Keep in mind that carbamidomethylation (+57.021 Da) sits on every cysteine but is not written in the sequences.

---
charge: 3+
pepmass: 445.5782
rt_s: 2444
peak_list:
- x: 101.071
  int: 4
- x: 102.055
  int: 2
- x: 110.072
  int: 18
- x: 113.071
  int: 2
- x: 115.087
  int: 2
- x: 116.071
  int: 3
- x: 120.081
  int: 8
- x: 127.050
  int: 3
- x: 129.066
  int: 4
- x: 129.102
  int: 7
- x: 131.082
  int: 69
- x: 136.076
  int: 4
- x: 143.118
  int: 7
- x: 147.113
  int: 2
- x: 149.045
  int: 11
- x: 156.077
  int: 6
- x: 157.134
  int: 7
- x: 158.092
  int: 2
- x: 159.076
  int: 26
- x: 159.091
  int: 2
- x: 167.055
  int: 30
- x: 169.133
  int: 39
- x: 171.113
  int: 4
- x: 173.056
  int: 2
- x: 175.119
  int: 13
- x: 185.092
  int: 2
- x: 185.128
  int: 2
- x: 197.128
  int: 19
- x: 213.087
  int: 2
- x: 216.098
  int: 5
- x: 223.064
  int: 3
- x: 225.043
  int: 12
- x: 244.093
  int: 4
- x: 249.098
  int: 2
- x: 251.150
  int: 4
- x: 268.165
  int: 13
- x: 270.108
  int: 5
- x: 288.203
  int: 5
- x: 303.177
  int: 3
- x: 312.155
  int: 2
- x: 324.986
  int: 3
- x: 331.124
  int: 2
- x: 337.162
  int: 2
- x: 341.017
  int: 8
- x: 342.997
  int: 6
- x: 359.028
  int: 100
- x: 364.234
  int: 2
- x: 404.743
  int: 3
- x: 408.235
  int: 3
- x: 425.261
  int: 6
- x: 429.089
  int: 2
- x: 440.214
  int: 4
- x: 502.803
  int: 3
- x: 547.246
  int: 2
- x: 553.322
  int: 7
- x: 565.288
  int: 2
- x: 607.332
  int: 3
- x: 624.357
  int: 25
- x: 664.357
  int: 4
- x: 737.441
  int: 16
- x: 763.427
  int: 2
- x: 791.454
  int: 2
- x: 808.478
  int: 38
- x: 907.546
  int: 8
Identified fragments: {"175.119": "y1+ +R", "288.203": "y2+ +L", "425.261": "y3+ +H", "553.322": "y4+ +Q", "624.357": "y5+ +A", "737.441": "y6+ +I", "808.478": "y7+ +A", "404.743": "y7++", "907.546": "y8+ +V", "502.803": "y9++ +P", "159.076": "b2+ +SA", "216.098": "b3+ +G", "331.124": "b4+ +D", "158.092": "y1-NH3+", "408.235": "y3-NH3+", "607.332": "y5-NH3+", "791.454": "y7-NH3+", "131.082": "a2+", "129.066": "AG internal", "143.118": "VA-CO internal", "157.134": "AI-CO internal", "169.133": "PV-CO internal", "171.113": "VA internal", "173.056": "GD internal", "185.092": "DP-CO internal", "185.128": "AI internal", "197.128": "PV internal", "213.087": "DP internal", "244.093": "AGD internal", "251.150": "HL internal", "268.165": "PVA internal", "270.108": "GDP internal", "312.155": "DPV internal", "337.162": "AQH internal", "101.071": "imm(Q)", "110.072": "imm(H)"}
Top candidate: SAGDPVAIAQHLR (99%)
PTMs: none
Elemental formula: C57H95N19O18
Matched intensity: 61%
Bond coverage: 11 of 12
Order taken from the database: S1-A2

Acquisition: organism=Synechococcus elongatus PCC 7942 = FACHB-805. Conditions of this sample: strain: PCC 7942; material: isolated thylakoid membranes; genotype: wild type; medium: BG11; treatment: growth light (40 µmol photons m-2 s-1); time: 14 days. Cleavage enzyme: trypsin. The experiment used Q Exactive as its mass spectrometer.